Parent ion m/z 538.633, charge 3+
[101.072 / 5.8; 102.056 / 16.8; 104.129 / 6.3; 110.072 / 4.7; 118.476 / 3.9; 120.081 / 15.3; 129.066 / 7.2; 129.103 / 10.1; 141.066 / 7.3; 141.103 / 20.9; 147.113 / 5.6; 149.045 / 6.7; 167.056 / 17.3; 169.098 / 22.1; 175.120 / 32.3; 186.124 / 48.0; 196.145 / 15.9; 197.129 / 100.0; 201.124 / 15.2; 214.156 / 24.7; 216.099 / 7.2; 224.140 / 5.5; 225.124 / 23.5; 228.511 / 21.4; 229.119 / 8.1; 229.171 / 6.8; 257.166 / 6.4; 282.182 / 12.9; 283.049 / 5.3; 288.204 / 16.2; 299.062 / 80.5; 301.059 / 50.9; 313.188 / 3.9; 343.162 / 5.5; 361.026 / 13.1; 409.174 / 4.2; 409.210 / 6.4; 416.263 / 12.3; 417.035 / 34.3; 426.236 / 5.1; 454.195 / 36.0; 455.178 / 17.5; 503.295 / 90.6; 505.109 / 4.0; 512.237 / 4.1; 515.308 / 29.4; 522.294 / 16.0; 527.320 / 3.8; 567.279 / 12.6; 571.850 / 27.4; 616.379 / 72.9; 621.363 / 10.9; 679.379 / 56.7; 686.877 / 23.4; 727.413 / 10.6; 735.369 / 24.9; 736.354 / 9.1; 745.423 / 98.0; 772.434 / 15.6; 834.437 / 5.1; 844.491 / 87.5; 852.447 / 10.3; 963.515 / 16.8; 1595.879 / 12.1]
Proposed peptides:
  QLDDLK[+57.0215]VELSQLR - 90%
Mods: carbamidomethylation on K6
Molecular formula: C69H120N20O24
Protein's organism: Mus musculus
Stretches of unproven order: Q1-L2
Peak identities: 175.120 [y1], 288.204 [y2], 416.263 [y3], 503.295 [y4], 616.379 [y5], 745.423 [y6], 844.491 [y7], 515.308 [y8(2+)], 571.850 [y9(2+)], 686.877 [y11(2+)], 727.413 [y6-H2O], 224.140 [b2-H2O], 225.124 [b2-NH3], 454.195 [b4-H2O], 455.178 [b4-NH3], 567.279 [b5-H2O], 852.447 [b7-NH3], 426.236 [b7-H2O(2+)], 101.072 [a1], 214.156 [a2], 201.124 [internal LS], 216.099 [internal SQ], 229.119 [internal LD], 527.320 [internal LK[+57.0215]VE], 102.056 [immonium E]

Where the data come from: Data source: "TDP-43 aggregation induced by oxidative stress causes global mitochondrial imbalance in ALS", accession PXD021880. In terms of species, the sample is from Mus musculus. The protein sample was treated with trypsin for digestion. The spectra were recorded on Q Exactive HF. Processing: isotope clusters collapsed and converted to charge 1; other peaks left as measured.